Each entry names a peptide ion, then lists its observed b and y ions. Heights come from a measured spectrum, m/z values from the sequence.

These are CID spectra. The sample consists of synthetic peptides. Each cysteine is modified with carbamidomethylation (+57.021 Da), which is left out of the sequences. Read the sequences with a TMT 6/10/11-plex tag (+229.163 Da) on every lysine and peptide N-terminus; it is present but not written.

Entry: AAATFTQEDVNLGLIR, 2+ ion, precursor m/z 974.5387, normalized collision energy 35
301.2073 11 b1
372.2444 19 b2
401.2871 2 y3
443.2816 24 b3
458.3085 6 y4
544.3292 23 b4
571.3926 6 y5
685.4355 11 y6
691.3976 17 b5
784.5040 100 y7
792.4453 16 b6
899.5309 23 y8
920.5039 13 b7
1028.5735 15 y9
1049.5465 16 b8
1156.6321 14 y10
1164.5735 71 b9
1257.6797 35 y11
1263.6418 13 b10
1377.6848 7 b11
1404.7482 25 y12
1490.7688 7 b12
1505.7958 23 y13
1547.7903 4 b13
1576.8330 16 y14
1647.8701 18 y15
1660.8744 5 b14
1773.9584 6 b15

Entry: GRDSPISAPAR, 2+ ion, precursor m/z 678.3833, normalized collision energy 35
287.1917 3 b1
343.2088 9 y3
399.7271 1 y8²⁺
414.2459 7 y4
428.2479 4 b6²⁺
443.2928 16 b2
457.2405 2 y9²⁺
471.7639 4 b7²⁺
501.2780 5 y5
507.2825 12 b8²⁺
535.2911 3 y10²⁺
555.8089 4 b9²⁺
558.3197 65 b3
591.3275 22 b10²⁺
614.3621 3 y6
645.3517 6 b4
711.4148 14 y7
798.4468 100 y8
855.4886 5 b6
913.4738 23 y9
942.5206 5 b7
1013.5577 16 b8
1110.6105 1 b9
1181.6476 19 b10

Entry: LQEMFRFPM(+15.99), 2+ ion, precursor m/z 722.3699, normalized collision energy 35
263.1060 14 y2
343.2543 22 b1
410.1744 9 y3
471.3128 15 b2
487.2172 2 y7²⁺
517.7864 76 b6²⁺
551.2465 2 y8²⁺
566.2755 7 y4
591.3206 48 b7²⁺
600.3555 43 b3
639.8469 37 b8²⁺
713.3439 100 y5
731.3959 16 b4
844.3844 21 y6
878.4644 14 b5
973.4270 9 y7
1034.5654 11 b6
1101.4856 23 y8
1181.6339 8 b7
1278.6866 4 b8

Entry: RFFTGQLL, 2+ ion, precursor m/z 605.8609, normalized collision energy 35
245.1860 4 y2
373.2445 2 y3
386.2713 3 b1
391.2315 2 b4²⁺
419.7423 6 b5²⁺
483.7716 100 b6²⁺
531.3137 7 y5
533.3397 2 b2
540.3136 51 b7²⁺
680.4081 3 b3
781.4558 2 b4
838.4773 5 b5
966.5359 24 b6
1079.6199 3 b7

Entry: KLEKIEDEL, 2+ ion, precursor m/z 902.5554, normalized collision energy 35
587.4281 12 b1
593.9100 6 b4²⁺
650.4520 6 b5²⁺
700.5121 3 b2
714.9733 20 b6²⁺
772.4868 100 b7²⁺
829.5547 5 b3
837.0081 20 b8²⁺
975.5560 4 y6
1104.5986 2 y7
1217.6826 3 y8

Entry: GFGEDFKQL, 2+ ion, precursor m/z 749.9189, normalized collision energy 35
287.1917 7 b1
434.2601 8 b2
440.2605 1 y5²⁺
491.2816 6 b3
504.7818 2 y6²⁺
533.2925 2 y7²⁺
606.8267 15 y8²⁺
617.4184 13 y3
620.3242 59 b4
684.3716 75 b8²⁺
735.3511 100 b5
764.4868 78 y4
879.5137 21 y5
882.4195 9 b6
1008.5563 5 y6
1065.5778 18 y7
1212.6462 10 y8

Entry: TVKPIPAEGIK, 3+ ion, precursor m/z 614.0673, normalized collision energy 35
331.2179 2 b1
376.2757 9 y1
394.2757 18 b3²⁺
422.2605 5 y6²⁺
430.2863 3 b2
442.8021 4 b4²⁺
489.3598 3 y2
499.3441 100 b5²⁺
546.3813 17 y3
547.8705 4 b6²⁺
583.3891 10 b7²⁺
647.9104 13 b8²⁺
675.4238 9 y4
676.4211 11 b9²⁺
705.9579 4 y9²⁺
732.9631 6 b10²⁺
746.4610 4 y5
755.4921 6 y10²⁺
787.5442 2 b3
843.5137 79 y6
997.6810 5 b5
1053.6505 7 y8

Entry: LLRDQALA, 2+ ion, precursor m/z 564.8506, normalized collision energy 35
203.1390 3 y2
343.2543 8 b1
364.2368 47 b4²⁺
402.2347 2 y4
428.2661 16 b5²⁺
456.3383 9 b2
463.7847 30 b6²⁺
517.2617 1 y5
520.3267 100 b7²⁺
612.4395 2 b3
673.3628 3 y6
727.4664 12 b4
786.4468 13 y7
855.5250 2 b5
926.5621 8 b6